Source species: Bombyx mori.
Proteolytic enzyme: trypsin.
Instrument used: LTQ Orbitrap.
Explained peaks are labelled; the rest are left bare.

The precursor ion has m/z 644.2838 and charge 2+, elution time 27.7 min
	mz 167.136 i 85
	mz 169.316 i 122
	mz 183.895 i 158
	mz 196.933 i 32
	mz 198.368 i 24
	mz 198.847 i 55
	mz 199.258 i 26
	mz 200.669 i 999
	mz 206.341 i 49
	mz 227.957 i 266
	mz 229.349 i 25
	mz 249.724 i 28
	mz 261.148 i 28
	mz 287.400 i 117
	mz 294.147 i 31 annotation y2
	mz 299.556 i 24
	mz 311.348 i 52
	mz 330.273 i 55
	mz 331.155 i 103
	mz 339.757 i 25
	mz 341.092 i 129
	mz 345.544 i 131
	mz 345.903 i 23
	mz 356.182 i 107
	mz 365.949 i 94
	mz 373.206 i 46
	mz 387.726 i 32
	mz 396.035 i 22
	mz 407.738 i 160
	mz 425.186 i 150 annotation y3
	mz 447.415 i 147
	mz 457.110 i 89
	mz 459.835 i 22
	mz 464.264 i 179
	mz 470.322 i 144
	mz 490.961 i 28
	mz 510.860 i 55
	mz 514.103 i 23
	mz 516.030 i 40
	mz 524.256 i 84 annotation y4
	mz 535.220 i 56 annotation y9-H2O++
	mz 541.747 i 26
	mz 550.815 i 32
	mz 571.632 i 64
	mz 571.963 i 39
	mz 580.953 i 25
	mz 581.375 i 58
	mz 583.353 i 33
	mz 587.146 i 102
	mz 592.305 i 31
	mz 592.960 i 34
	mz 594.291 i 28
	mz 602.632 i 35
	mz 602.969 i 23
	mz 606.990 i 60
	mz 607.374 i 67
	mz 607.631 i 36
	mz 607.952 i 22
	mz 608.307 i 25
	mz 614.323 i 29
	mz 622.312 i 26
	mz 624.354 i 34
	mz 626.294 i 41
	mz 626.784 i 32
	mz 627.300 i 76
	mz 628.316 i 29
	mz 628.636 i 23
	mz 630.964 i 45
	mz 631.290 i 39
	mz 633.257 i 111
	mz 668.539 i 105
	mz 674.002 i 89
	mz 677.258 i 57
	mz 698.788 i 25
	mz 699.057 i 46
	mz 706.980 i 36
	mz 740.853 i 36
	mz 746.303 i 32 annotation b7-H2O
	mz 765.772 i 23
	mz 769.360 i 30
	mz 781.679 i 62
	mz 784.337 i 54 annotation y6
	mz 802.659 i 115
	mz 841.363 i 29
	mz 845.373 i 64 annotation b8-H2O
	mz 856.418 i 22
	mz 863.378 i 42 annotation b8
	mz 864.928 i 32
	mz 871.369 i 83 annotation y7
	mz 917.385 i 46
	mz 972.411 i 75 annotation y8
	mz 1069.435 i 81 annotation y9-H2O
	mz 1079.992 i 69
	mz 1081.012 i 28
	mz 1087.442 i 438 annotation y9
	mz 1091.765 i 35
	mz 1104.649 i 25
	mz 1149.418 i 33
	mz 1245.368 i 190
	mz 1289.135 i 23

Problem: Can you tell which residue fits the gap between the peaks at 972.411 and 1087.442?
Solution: The gap amounts to 115.031; the matching residue is aspartate (D) at residue mass 115.027.

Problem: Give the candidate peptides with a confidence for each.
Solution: TVDTSEMVMM[+15.9949]K - strong, 95%

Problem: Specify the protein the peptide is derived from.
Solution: Sex-specific storage-protein 1 (SP1, P09179), residues 710 to 720 (shared; other genes: 1).

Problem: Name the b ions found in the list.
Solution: b8.

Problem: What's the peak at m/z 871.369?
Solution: m/z 871.369 corresponds to y7, i.e. the last 7 residues (SEMVMMK), charge 1+.